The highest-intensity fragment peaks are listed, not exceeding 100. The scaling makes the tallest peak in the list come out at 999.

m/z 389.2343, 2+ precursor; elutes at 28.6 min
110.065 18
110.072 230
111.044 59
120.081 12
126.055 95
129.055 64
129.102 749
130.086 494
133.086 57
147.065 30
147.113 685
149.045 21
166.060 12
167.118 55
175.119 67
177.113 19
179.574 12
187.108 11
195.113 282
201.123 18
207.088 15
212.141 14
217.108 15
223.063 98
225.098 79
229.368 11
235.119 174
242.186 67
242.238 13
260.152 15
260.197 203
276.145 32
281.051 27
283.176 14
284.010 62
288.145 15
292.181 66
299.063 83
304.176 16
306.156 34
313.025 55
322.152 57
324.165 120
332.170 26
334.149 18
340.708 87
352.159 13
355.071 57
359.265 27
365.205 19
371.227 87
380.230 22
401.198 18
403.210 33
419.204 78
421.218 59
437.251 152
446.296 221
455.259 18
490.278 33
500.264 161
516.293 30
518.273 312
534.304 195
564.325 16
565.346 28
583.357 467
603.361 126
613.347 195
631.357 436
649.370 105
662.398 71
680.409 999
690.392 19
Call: PPHSVLK
Confidence: high, 99%
Elemental formula: C36H60N10O9; Monoisotopic mass: 776.4545 Da; Error: -0.5 ppm; Matched intensity: 84%; Protein: NCK-interacting protein with SH3 domain (NCKIPSD, Q9NZQ3); Precursor neutral mass: 776.454 Da
What each peak is: y1 +K 147.113 | y2 +L 260.197 | y3 +V 359.265 | y4 +S 446.296 | y5 +H 583.357 | y5 2+ 292.181 | y6 +P 680.409 | y6 2+ 340.708 | b2 +PP 195.113 | b3 +H 332.170 | b4 +S 419.204 | b5 +V 518.273 | b6 +L 631.357 | y1-H2O 129.102 | y1-NH3 130.086 | y2-H2O 242.186 | y5-H2O 565.346 | y5-H2O 2+ 283.176 | y6-H2O 662.398 | b4-H2O 401.198 | b5-H2O 500.264 | b6-H2O 613.347 | a2 167.118 | a3 304.176 | a5 490.278 | a6 603.361 | parent-H2O 2+ 380.230 | int. SV 187.108 | int. HS-H2O 207.088 | int. HS 225.098 | int. PH 235.119 | int. HSV-H2O 306.156 | int. PHS 322.152 | int. HSV 324.165 | int. PHSV 421.218 | int. HSVL 437.251 | int. PHSVL 534.304 | imm. H 110.072

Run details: Sample organism: Homo sapiens. For these spectra the fragmentation method was HCD.